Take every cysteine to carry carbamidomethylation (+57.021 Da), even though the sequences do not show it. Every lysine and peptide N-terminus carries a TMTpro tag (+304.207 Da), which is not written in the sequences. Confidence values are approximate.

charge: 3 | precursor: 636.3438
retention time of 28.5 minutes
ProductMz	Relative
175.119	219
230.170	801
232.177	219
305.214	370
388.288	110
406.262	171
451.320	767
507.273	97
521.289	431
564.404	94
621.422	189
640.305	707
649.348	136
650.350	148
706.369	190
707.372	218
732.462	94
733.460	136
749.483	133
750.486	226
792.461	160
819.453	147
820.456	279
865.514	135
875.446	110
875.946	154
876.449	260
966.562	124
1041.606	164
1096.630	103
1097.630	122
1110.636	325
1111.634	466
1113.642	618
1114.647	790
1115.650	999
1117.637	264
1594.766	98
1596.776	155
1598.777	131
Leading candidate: SDKNVDSGSSFR
P(correct): 90%
Could also be: -
Molecular formula: C68[13C]14H133N19[15N]4O28
Matched intensity: 13%
Bond coverage: 3 of 11
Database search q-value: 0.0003
Neutral mass: 1906.010 Da
Annotated peaks: 175.119 y1 | 305.214 cleaved tag | 507.273 b2 | 640.305 y6

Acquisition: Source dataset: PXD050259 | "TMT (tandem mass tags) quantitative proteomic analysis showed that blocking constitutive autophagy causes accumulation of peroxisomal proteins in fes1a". The sample was obtained from Arabidopsis thaliana. Experimental condition: material: seedlings; medium: MS solid medium. The proteins had been digested by trypsin. Instrument: Q Exactive HF; fragmentation: HCD.